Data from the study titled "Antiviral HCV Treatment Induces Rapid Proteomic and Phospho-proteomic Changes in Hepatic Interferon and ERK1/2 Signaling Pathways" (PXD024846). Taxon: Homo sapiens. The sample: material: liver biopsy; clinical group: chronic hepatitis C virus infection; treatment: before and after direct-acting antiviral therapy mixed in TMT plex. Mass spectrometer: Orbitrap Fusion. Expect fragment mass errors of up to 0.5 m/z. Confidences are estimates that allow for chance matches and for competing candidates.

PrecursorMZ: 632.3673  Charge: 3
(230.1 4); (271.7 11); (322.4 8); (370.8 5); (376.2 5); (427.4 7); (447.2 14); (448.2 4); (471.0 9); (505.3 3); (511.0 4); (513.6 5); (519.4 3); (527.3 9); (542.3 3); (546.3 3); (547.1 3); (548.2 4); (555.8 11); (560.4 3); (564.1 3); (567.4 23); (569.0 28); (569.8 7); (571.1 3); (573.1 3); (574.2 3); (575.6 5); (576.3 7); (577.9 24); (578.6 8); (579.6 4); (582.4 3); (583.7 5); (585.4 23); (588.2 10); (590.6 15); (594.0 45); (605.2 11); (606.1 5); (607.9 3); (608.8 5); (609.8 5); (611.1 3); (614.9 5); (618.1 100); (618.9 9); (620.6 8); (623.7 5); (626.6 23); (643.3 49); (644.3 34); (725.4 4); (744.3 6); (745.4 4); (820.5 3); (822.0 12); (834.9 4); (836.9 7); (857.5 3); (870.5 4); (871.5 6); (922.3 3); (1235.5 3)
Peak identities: b8-H2O++ at 618.1, y4+ at 643.3, b8-H3PO4++ at 577.9, b7-H2O++ at 567.4, y2+ at 447.2, b2++ at 271.7, b7-H3PO4++ at 527.3, b6-H3PO4++ at 471.0, y4++ at 322.4, b7++ at 576.3, b5-H3PO4++ at 427.4, y5+ at 744.3, b4-H3PO4++ at 370.8, y1+ at 376.2, y2+ isotope at 448.2, y5+ isotope at 745.4, y3+ at 546.3, y6+ at 857.5, b2+ at 542.3, y9-H3PO4++ at 564.1
Best match: [TMT6plex]-RRES[Phospho]ISLTPVAK[TMT6plex] - fairly high / [TMT6plex]-RRESIS[Phospho]LTPVAK[TMT6plex] - very low
Calculated mass: 1894.0807 Da; Intensity explained: 45%; Backbone bonds with an ion: 7 of 11; Protein: Sodium/nucleoside cotransporter 1 (SLC28A1, O00337); Protein's organism: Homo sapiens